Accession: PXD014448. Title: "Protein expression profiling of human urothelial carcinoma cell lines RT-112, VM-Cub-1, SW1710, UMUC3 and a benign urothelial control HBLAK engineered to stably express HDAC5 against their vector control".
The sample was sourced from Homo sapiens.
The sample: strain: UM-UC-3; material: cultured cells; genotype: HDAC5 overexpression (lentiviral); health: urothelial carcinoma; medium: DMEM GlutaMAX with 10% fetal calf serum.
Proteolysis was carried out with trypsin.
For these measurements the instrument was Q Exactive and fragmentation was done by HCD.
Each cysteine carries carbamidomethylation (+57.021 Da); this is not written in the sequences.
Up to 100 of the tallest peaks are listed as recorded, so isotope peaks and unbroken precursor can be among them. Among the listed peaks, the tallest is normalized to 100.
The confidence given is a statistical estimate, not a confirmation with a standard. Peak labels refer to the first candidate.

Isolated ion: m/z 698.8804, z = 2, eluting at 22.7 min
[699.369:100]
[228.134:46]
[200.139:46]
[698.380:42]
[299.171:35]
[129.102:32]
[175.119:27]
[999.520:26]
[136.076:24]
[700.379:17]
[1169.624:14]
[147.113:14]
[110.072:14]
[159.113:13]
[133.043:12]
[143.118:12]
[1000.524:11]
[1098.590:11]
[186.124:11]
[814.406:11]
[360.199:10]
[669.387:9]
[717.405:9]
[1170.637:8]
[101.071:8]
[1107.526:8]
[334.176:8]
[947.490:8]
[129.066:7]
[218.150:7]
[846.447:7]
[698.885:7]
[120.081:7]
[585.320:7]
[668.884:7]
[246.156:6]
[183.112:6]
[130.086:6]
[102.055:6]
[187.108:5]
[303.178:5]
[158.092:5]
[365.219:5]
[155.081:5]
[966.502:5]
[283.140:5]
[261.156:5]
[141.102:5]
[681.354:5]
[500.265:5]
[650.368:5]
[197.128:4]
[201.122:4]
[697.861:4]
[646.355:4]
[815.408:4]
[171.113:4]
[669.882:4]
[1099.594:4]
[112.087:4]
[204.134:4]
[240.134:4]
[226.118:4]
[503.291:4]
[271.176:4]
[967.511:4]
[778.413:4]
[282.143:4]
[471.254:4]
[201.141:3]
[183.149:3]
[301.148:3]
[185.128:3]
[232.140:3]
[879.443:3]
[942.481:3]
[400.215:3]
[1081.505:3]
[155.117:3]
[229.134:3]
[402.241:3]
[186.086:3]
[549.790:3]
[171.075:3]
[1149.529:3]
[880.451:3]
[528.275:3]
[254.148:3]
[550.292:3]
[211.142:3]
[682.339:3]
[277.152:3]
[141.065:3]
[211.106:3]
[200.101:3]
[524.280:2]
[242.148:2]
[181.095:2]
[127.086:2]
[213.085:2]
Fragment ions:
175.119 → y_1 +R
303.178 → y_2 +Q
360.199 → y_3 +G
814.406 → y_7
999.520 → y_9 +GK
500.265 → y_9(2+)
1098.590 → y_10 +V
1169.624 → y_11 +A
585.320 → y_11(2+)
228.134 → b_2 +NI
299.171 → b_3 +A
158.092 → y_1-NH3
211.106 → b_2-NH3
282.143 → b_3-NH3
681.354 → b_7-NH3
778.413 → b_8-NH3
200.139 → a_2
271.176 → a_3
698.885 → precursor(2+)
101.071 → Q immonium
102.055 → E immonium
112.087 → R-NH3 immonium
201.141 → a_2+i
815.408 → y_7+i
1000.524 → y_9+i
1099.594 → y_10+i
1170.637 → y_11+i
Match: NIAVGKDPLEGQR [secure, 99%]
Modified residues: none
Chemical formula: C59H101N19O20
Mass error: -0.6 ppm
Explained intensity: 37%
Bond coverage: 7 of 12
From protein: AH receptor-interacting protein (AIP, O00170)
Measured neutral mass: 1395.746 Da